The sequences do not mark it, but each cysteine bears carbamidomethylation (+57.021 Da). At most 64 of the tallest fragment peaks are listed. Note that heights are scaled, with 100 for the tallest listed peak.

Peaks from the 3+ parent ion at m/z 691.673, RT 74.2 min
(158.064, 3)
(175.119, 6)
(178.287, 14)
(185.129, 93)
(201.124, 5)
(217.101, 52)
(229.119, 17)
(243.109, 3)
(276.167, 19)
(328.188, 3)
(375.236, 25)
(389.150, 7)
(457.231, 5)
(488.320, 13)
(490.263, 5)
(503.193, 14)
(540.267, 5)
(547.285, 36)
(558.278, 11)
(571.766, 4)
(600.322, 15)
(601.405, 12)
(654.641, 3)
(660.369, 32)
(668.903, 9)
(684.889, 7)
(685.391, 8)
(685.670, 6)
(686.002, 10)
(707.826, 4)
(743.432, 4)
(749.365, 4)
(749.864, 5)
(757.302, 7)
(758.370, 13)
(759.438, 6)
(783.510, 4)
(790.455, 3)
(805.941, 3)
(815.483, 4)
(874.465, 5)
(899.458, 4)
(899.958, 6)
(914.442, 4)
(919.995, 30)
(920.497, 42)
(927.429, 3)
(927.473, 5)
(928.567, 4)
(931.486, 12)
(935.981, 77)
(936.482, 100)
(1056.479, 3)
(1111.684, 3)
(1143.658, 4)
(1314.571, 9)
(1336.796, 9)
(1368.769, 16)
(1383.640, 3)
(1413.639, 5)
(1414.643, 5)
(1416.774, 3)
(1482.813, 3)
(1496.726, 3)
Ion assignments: {"175.119": "y_1", "375.236": "y_3", "490.263": "y_4", "547.285": "y_5", "660.369": "y_6", "759.438": "y_7", "874.465": "y_8", "931.486": "y_9", "758.370": "y_14²⁺", "229.119": "b_2", "328.188": "b_3", "457.231": "b_4", "558.278": "b_5", "927.429": "b_8", "1314.571": "b_12", "1413.639": "b_13", "749.365": "y_14-H2O²⁺", "749.864": "y_14-NH3²⁺", "540.267": "b_5-H2O", "201.124": "a_2", "685.670": "p-H2O³⁺", "686.002": "p-NH3³⁺", "1414.643": "b_13 13C"}
Proposed peptide: VEVETPE[Methyl]ENTGDVIGDLSR [low, 45%]; or VEVETPEE[Methyl]NTGDVIGDLSR [low, 45%]
The site of the modification is ambiguous.
Protein's organism: Escherichia coli | Precursor neutral mass: 2071.997 Da

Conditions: Organism: Escherichia coli. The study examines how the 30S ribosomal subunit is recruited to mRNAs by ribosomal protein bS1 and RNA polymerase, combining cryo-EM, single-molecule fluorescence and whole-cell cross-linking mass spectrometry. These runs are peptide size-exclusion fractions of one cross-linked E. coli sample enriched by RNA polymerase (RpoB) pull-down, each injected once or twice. Recorded for this sample: fraction: peptide SEC fraction 9. Digestion was done with trypsin. The instrument was Orbitrap Fusion Lumos, and the fragmentation method was HCD.